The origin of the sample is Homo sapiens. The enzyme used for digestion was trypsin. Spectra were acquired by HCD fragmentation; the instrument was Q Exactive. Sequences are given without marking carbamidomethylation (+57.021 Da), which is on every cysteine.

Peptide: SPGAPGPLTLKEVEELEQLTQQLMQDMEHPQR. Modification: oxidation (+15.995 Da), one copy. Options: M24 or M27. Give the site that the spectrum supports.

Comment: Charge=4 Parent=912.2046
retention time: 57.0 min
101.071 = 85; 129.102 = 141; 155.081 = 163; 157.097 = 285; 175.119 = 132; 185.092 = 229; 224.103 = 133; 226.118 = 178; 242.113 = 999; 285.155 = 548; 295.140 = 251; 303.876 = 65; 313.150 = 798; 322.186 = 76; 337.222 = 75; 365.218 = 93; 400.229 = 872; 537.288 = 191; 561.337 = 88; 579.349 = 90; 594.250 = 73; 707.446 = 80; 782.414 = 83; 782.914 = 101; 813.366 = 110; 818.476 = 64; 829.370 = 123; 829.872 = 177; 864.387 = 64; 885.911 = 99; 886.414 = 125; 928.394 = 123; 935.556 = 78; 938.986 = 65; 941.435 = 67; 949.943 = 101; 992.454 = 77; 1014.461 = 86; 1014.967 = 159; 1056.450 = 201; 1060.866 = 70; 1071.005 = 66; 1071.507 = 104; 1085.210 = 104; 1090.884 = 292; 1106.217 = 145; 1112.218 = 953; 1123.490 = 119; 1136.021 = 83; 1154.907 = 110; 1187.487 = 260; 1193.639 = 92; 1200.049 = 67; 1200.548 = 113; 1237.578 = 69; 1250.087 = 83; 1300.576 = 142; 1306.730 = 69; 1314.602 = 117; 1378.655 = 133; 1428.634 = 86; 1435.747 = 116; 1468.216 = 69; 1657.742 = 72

With the modification on M27 there is a fit to y6 at 813.366, y7 at 928.394 and y8 at 1056.450; with it on M24 there is not. The answer is M27, corresponding to SPGAPGPLTLKEVEELEQLTQQLMQDM(ox)EHPQR.

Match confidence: very strong, 99%
Annotation: b3 = 242.11, y3 = 400.23, b4 = 313.15, a4 = 285.16, a2 = 157.10, y9 = 1187.49, b4-H2O = 295.14, b2 = 185.09, y8 = 1056.45, y4 = 537.29, int. PQ = 226.12, y13^2 iso1 = 829.87, int. PG = 155.08, y16^2 iso1 = 1014.97, y10 = 1300.58, b3-H2O = 224.10, y1 = 175.12, y14^2 iso1 = 886.41, y13^2 = 829.37, y7 = 928.39, y9-CH4SO = 1123.49, y19^2 iso1 = 1200.55, y6 = 813.37, y17^2 iso1 = 1071.51, y15^2 = 949.94, y14^2 = 885.91, int. PGPL = 365.22, int. PGPLTL = 579.35, y16^2 = 1014.46, y11 = 1428.63, imm. Q = 101.07, y8-CH4SO = 992.45, y9^2 = 594.25, y13 = 1657.74, y15-NH3^2 = 941.44, y19^2 = 1200.05, y17^2 = 1071.01